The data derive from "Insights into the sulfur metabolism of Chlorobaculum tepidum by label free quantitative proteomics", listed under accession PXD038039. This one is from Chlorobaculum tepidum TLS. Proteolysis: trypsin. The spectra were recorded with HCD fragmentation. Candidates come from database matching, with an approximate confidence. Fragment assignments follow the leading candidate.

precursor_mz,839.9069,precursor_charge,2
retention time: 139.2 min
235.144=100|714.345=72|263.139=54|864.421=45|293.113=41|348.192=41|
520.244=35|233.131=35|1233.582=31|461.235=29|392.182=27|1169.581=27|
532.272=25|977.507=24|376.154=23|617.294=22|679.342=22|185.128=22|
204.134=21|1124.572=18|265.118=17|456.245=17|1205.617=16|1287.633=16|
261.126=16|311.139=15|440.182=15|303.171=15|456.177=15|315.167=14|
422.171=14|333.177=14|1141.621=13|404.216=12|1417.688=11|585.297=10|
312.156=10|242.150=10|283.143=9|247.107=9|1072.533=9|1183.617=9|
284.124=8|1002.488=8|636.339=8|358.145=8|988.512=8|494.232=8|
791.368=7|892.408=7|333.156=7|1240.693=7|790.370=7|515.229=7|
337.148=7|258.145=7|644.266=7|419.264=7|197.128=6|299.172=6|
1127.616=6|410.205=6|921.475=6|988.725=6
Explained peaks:
y2 204.134
y3 333.177
y4 404.216
y5 461.235
y6 532.272
y7 679.342
y9 864.421
y10 977.507
y11 1124.572
y12 1287.633
y14^2+ 790.370
b2 263.139
b3 392.182
y3-H2O 315.167
a2 235.144
internal-LGQ 299.172
internal-GQF 333.156
internal-EYF-H2O 422.171
internal-EYF 440.182
internal-YEY 456.177
What it could be:
  VYEYFLGQFAGAEGK (confidence 99%)
PTMs: none | Intensity explained: 42% | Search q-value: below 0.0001 | Protein match: site-specific DNA-methyltransferase (adenine-specific) (hsdM-1, Q8KEL3) | Neutral mass: 1677.799 Da
Likely also present: M[+15.9949]IDVGGGIGDISAAM[+15.9949]LK (2+), giving b2 261.126, b3 376.154, y6 636.339, y9 921.475, y13 1205.617